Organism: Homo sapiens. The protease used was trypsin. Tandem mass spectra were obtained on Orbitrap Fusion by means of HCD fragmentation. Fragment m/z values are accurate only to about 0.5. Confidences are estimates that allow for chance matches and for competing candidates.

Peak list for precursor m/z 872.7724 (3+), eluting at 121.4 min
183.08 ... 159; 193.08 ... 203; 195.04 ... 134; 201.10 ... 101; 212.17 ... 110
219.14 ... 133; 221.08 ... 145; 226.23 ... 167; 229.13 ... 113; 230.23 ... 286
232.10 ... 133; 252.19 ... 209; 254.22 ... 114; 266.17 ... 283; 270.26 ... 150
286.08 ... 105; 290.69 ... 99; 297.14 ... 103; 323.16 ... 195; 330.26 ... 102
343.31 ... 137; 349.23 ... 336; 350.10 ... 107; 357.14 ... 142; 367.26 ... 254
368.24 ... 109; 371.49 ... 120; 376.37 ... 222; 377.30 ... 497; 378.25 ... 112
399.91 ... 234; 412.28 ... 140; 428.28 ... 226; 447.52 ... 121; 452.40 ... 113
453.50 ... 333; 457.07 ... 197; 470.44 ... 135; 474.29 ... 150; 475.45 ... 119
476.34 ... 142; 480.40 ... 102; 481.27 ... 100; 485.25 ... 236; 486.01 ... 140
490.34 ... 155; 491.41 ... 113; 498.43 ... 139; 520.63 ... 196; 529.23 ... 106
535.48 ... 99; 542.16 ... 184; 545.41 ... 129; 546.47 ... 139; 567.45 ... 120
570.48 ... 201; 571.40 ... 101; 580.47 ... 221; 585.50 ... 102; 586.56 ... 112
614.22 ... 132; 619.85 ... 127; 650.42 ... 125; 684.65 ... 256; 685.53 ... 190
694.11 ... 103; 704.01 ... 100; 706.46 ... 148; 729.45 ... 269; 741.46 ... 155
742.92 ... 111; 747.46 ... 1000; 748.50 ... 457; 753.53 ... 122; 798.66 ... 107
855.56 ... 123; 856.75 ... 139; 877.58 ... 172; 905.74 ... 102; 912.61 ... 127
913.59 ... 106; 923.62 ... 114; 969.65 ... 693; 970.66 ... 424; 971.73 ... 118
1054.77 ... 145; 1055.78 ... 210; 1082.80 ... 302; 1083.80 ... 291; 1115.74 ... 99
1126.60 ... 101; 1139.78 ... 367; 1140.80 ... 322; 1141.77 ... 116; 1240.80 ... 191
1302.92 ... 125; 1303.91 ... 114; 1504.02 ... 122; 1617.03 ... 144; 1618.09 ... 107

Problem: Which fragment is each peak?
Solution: 650.42 [y7], 747.46 [y8 +P], 377.30 [b1 +(+229.16)-F], 684.65 [b4 +PPL], 741.46 [b5 +G], 798.66 [b6 +G], 855.56 [b7 +G], 912.61 [b8 +G], 969.65 [b9 +G], 1082.80 [b10 +I], 1139.78 [b11 +G], 1302.92 [b12 +Y], 1617.03 [b15 +EAN], 729.45 [y8-H2O], 349.23 [a1], 1054.77 [a10], 378.25 [b1 13C], 748.50 [y8 13C], 970.66 [b9 13C], 1140.80 [b11 13C], 1303.91 [b12 13C], 1618.09 [b15 13C]

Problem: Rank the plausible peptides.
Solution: (+229.16)-FPPLGGGGGIGYEANPGVPPATMSGS, 0.99

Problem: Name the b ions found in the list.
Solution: b1, b4, b5, b6, b7, b8, b9, b10, b11, b12 and b15.

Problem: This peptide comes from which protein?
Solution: Splicing factor, proline- and glutamine-rich (SFPQ, P23246), residues 631 to 656.